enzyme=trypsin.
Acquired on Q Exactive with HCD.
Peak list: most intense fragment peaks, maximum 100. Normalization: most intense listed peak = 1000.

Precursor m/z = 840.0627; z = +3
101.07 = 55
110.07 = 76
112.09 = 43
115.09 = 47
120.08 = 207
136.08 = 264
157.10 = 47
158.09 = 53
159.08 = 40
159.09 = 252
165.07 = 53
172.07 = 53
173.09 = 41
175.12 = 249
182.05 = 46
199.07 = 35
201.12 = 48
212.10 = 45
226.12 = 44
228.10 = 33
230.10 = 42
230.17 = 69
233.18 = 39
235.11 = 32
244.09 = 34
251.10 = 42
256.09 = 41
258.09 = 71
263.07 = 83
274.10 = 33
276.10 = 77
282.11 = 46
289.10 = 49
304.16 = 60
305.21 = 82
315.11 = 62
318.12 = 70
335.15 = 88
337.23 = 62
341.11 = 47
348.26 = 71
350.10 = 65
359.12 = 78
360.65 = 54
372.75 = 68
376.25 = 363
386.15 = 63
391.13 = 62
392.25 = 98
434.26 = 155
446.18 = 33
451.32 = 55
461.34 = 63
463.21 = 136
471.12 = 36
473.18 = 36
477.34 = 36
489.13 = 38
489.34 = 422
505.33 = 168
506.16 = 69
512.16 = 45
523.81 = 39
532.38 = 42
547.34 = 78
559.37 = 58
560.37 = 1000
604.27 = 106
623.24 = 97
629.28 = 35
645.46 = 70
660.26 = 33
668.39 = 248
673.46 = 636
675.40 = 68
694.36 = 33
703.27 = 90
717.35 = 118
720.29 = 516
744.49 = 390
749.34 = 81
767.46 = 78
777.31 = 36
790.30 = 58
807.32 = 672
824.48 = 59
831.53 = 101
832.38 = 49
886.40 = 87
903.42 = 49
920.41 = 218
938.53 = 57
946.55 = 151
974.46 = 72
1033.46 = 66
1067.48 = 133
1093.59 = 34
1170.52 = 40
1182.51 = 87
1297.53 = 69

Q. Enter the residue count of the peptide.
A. 20 residues in total.

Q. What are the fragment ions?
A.
- 175.12: y1 +R
- 335.15: y2 +C[+57.0215]
- 463.21: y4 +GA
- 623.24: y5 +C[+57.0215]
- 720.29: y6 +P
- 360.65: y6^2
- 807.32: y7 +S
- 920.41: y8 +I
- 1067.48: y9 +F
- 1182.51: y10 +D
- 1297.53: y11 +D
- 376.25: b1 +[+304.2071]-A
- 489.34: b2 +I
- 560.37: b3 +A
- 673.46: b4 +I
- 744.49: b5 +A
- 831.53: b6 +S
- 946.55: b7 +D
- 1093.59: b8 +M[+15.9949]
- 158.09: y1-NH3
- 318.12: y2-NH3
- 446.18: y4-NH3
- 703.27: y6-NH3
- 790.30: y7-NH3
- 348.26: a1
- 461.34: a2
- 532.38: a3
- 645.46: a4
- 159.08: int AS
- 201.12: int IS
- 230.10: int PC[+57.0215]-CO
- 244.09: int QD
- 256.09: int ASD-H2O
- 258.09: int PC[+57.0215]
- 263.07: int DM[+15.9949]
- 274.10: int ASD
- 276.10: int M[+15.9949]Q
- 289.10: int C[+57.0215]GA
- 315.11: int PC[+57.0215]G
- 350.10: int SDM[+15.9949]
- 359.12: int QDD
- 386.15: int PC[+57.0215]GA
- 391.13: int DM[+15.9949]Q
- 506.16: int DM[+15.9949]QD
- 101.07: Imm-Q
- 112.09: Imm-R-NH3
- 120.08: Imm-F
- 305.21: intact tag

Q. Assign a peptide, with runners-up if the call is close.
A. [+304.2071]-AIAIASDM[+15.9949]QDDFISPC[+57.0215]GAC[+57.0215]R, high, 99%

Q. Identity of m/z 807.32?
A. The peak at m/z 807.32 is assigned to y7, which represents the last 7 residues (SPCGACR), charge 1+.

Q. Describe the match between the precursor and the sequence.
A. Error +1.6 ppm vs. calculated m/z 840.0614.

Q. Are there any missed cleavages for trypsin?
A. Count: 0.